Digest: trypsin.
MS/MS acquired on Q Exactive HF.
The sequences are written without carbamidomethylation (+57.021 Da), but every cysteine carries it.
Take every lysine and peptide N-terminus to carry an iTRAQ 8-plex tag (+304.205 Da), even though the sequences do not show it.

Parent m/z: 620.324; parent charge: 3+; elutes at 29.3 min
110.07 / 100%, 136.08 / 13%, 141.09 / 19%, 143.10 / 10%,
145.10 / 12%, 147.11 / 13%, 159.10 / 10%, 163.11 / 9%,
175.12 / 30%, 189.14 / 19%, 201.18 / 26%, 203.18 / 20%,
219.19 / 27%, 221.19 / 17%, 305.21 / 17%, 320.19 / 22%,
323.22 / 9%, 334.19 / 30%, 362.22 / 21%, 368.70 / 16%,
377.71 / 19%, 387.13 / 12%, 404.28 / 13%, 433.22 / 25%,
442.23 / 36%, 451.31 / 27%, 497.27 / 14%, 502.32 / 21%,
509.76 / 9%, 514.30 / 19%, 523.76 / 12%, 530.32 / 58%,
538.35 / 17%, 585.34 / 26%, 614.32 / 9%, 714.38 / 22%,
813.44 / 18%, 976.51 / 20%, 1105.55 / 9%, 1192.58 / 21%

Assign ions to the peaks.
mz,ion
110.07,immonium H
530.32,b_3
442.23,b_6++
334.19,b_4++
175.12,y_1
585.34,y_5
433.22,b_6-H2O++
714.38,y_6
502.32,a_3
1192.58,y_10
976.51,y_8
377.71,b_5++
514.30,y_4
813.44,y_7
368.70,b_5-H2O++
497.27,y_4-NH3
136.08,immonium Y
523.76,b_7++
1105.55,y_9
614.32,parent-H2O+++

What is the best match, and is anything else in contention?
1. GPAHSEYVEAPLER (0.99)

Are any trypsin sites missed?
Count: 0.

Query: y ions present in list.
y1, y4, y5, y6, y7, y8, y9 and y10.

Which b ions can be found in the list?
b3, b4, b5, b6 and b7.

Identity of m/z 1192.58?
It is y_10 at m/z 1192.58: the last 10 residues (SEYVEAPLER), charge 1+.